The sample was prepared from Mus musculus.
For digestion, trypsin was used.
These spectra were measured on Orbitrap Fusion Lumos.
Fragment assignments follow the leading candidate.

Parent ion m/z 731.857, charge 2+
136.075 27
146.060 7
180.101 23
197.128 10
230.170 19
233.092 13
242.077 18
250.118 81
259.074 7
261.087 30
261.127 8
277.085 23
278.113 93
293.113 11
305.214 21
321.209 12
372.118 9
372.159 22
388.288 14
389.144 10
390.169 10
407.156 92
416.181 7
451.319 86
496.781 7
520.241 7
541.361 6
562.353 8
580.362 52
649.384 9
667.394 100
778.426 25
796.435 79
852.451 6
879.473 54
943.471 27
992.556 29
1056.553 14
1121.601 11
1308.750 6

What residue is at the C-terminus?
It is lysine (K).

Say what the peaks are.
{"451.319": "y1", "580.362": "y2", "667.394": "y3", "796.435": "y4", "943.471": "y5", "1056.553": "y6", "278.113": "b2", "407.156": "b3", "520.241": "b4", "562.353": "y2-H2O", "649.384": "y3-H2O", "778.426": "y4-H2O", "879.473": "y5-CH4SO", "992.556": "y6-CH4SO", "1121.601": "y7-CH4SO", "261.087": "b2-NH3", "389.144": "b3-H2O", "250.118": "a2", "259.074": "int M[+15.9949]E-H2O", "261.127": "int LM[+15.9949]", "277.085": "int M[+15.9949]E", "293.113": "int YE", "372.159": "int ELM[+15.9949]-H2O", "390.169": "int ELM[+15.9949]", "136.075": "Y immonium", "305.214": "tag ion"}

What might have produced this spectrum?
- NYELM[+15.9949]ESEK[+304.2071] (very strong, 99%)

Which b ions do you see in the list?
b2, b3 and b4.

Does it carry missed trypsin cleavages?
Count: 0.

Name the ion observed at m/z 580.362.
m/z 580.362 = y2; the last 2 residues (EK), charge 1+.

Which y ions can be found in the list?
y1, y2, y3, y4, y5 and y6.